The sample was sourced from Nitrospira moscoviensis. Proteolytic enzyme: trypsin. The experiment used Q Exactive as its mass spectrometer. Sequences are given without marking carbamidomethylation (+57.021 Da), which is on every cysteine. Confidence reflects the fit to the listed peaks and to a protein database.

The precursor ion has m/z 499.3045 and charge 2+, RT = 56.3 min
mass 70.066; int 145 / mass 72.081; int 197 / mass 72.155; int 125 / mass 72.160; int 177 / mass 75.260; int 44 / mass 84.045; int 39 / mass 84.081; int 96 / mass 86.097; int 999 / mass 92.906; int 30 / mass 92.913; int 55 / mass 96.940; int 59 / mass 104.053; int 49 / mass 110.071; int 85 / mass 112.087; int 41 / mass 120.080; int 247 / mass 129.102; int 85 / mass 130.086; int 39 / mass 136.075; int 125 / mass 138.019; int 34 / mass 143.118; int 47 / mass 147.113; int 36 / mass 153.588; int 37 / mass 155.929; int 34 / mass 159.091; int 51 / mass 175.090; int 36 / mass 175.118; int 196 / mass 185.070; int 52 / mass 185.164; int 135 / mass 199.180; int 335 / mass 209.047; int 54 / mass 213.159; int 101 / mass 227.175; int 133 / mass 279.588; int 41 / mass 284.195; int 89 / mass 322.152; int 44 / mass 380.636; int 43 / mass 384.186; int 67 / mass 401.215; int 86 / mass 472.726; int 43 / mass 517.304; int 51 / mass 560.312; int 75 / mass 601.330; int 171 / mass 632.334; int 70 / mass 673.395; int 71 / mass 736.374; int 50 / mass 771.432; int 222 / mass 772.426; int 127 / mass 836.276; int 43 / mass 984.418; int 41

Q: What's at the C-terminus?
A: R, arginine.

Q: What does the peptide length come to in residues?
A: It contains 9 residues.

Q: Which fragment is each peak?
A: 70.066 is P immonium | 72.081 is V immonium | 84.045 is E-H2O immonium | 86.097 is L/I immonium | 112.087 is R-NH3 immonium | 175.118 is y1 | 199.180 is a2 | 227.175 is b2 | 284.195 is b3 | 384.186 is y3-NH3 | 401.215 is y3 | 601.330 is y5 | 771.432 is y7

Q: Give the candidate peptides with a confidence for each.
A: LLGITVPER - 0.99

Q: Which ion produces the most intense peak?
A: You are looking at L/I immonium at m/z 86.097, which corresponds to the immonium ion of leucine or isoleucine.

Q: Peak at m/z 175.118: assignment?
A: The ion y1 accounts for m/z 175.118: the last residue (R), charge 1+.

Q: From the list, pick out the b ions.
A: b2 and b3.